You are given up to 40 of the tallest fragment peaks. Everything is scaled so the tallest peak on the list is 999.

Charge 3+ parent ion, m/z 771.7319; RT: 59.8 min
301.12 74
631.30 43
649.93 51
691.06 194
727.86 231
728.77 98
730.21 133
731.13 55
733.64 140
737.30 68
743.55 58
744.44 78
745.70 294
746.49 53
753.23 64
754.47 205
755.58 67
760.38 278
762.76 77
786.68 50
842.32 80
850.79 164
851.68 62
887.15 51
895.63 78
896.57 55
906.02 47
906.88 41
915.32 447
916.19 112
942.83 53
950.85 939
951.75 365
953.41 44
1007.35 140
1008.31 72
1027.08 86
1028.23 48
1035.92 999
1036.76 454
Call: DQGLAEQILEHAISTFQREK
Probability correct: 99%
Not ruled out: none in contention
Modified residues: none
Formula: C100H161N29O34
Calculated mass: 2312.1761 Da
Share of listed intensity explained: 53%
Backbone bonds with an ion: 9 of 19
Taxon: Bacillus subtilis
Order not shown by the fragments: L9-I13, S14-K20
Identified fragments:
301.12	b3
691.06	y18^3+
730.21	y12^2+
733.64	y19^3+
744.44	b14-18^2+
786.68	y13^2+
850.79	y14^2+
895.63	y7
896.57	y7 13C
906.02	y15-18^2+
915.32	y15^2+
950.85	y16^2+
1007.35	y17^2+
1035.92	y18^2+

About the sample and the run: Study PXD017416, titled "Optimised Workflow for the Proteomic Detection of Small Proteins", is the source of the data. Source organism: Bacillus subtilis subsp. subtilis str. 168. Conditions of this sample: strain: 168 trp+; material: cells (intracellular proteins); extract: Lys-C digest; method: LTQ Orbitrap Elite, CID. Dissociation method: CID. Fragment tolerance: 0.5 m/z.